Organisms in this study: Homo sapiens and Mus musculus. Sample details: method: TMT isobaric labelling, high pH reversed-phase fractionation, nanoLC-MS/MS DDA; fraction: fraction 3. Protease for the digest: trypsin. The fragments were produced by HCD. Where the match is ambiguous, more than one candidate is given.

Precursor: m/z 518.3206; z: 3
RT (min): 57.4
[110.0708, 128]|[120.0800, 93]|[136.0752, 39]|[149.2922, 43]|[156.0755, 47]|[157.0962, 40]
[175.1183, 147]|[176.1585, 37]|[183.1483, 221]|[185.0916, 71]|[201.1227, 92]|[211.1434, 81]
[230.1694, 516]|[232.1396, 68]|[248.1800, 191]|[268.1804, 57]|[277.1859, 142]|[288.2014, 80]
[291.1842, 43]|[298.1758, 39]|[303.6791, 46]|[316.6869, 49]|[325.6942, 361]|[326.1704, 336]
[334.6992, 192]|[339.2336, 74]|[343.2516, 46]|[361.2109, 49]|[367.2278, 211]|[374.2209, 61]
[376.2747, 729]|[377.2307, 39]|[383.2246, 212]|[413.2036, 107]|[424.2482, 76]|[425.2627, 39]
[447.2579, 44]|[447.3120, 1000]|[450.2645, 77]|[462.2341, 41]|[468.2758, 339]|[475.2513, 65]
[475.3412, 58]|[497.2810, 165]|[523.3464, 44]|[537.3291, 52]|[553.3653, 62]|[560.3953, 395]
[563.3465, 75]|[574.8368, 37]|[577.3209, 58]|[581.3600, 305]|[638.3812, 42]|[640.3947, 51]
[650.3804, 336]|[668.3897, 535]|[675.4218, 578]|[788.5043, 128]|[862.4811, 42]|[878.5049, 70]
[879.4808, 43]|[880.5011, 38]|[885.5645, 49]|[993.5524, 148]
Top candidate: [+229.1629]-HTISPLDLAK[+229.1629]
Probability correct: 99%
PTMs: a TMT 6/10/11-plex tag on the N-terminus and a TMT 6/10/11-plex tag on K10; Formula: C65[13C]8H123N15[15N]2O19; Theoretical neutral mass: 1551.9390 Da; Precursor error: +0.6 ppm; Matched intensity: 80%; Cleavages seen: 9 of 9; Organism: Homo sapiens; Cleavage: one end was not made by the enzyme; Residues the ladder does not order: none
Ion assignments:
[110.0708, 128] [Imm-H]|[120.0800, 93] [n/a]|[136.0752, 39] [n/a]|[149.2922, 43] [n/a]|[156.0755, 47] [n/a]|[157.0962, 40] [internal SP-CO]
[175.1183, 147] [n/a]|[176.1585, 37] [n/a]|[183.1483, 221] [internal PL-CO]|[185.0916, 71] [internal SP]|[201.1227, 92] [internal IS]|[211.1434, 81] [internal PL]
[230.1694, 516] [cleaved tag]|[232.1396, 68] [n/a]|[248.1800, 191] [n/a]|[268.1804, 57] [n/a]|[277.1859, 142] [n/a]|[288.2014, 80] [n/a]
[291.1842, 43] [b3^2+]|[298.1758, 39] [internal ISP]|[303.6791, 46] [n/a]|[316.6869, 49] [n/a]|[325.6942, 361] [b4-H2O^2+]|[326.1704, 336] [internal PLD]
[334.6992, 192] [b4^2+]|[339.2336, 74] [a1]|[343.2516, 46] [n/a]|[361.2109, 49] [n/a]|[367.2278, 211] [b1]|[374.2209, 61] [b5-H2O^2+]
[376.2747, 729] [y1]|[377.2307, 39] [n/a]|[383.2246, 212] [b5^2+]|[413.2036, 107] [internal SPLD]|[424.2482, 76] [n/a]|[425.2627, 39] [n/a]
[447.2579, 44] [n/a]|[447.3120, 1000] [y2]|[450.2645, 77] [b2-H2O]|[462.2341, 41] [n/a]|[468.2758, 339] [b2]|[475.2513, 65] [n/a]
[475.3412, 58] [n/a]|[497.2810, 165] [b7^2+]|[523.3464, 44] [n/a]|[537.3291, 52] [n/a]|[553.3653, 62] [a3]|[560.3953, 395] [y3]
[563.3465, 75] [b3-H2O]|[574.8368, 37] [n/a]|[577.3209, 58] [n/a]|[581.3600, 305] [b3]|[638.3812, 42] [n/a]|[640.3947, 51] [a4]
[650.3804, 336] [b4-H2O]|[668.3897, 535] [b4]|[675.4218, 578] [y4]|[788.5043, 128] [y5]|[862.4811, 42] [n/a]|[878.5049, 70] [n/a]
[879.4808, 43] [n/a]|[880.5011, 38] [n/a]|[885.5645, 49] [y6]|[993.5524, 148] [b7]